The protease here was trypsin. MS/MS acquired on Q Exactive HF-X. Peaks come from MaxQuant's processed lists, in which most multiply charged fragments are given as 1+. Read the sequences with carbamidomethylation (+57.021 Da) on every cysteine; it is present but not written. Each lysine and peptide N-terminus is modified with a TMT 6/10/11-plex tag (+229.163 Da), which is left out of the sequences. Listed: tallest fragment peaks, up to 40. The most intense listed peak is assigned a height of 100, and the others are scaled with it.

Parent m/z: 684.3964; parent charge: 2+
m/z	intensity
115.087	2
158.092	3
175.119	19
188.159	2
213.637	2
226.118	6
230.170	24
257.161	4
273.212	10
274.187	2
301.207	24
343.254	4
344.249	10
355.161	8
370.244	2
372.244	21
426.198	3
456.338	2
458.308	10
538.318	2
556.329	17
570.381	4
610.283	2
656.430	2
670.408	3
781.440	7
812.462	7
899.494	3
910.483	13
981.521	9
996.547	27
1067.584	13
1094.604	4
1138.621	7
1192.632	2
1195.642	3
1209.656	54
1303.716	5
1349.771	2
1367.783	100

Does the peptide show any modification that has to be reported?
Negative.

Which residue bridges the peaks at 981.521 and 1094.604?
Taking the difference yields 113.083, in agreement with leucine or isoleucine (L/I), residue mass 113.084.

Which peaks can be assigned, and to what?
1367.783: parent
996.547: y9
230.170: tag ion
301.207: b1
372.244: b2
175.119: y1
556.329: b4
910.483: b7
1067.584: y10
273.212: a1
458.308: y4
344.249: a2
981.521: b8
355.161: int(PQE)
781.440: b6
812.462: y7
226.118: int(PQ)
1094.604: b9
257.161: y2-NH3
426.198: int(PQEA)
158.092: y1-NH3
899.494: y8
610.283: int(PSPQEA)
538.318: b4-H2O
274.187: y2
370.244: y3-NH3

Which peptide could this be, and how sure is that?
* AAPSPQEALVR, 99%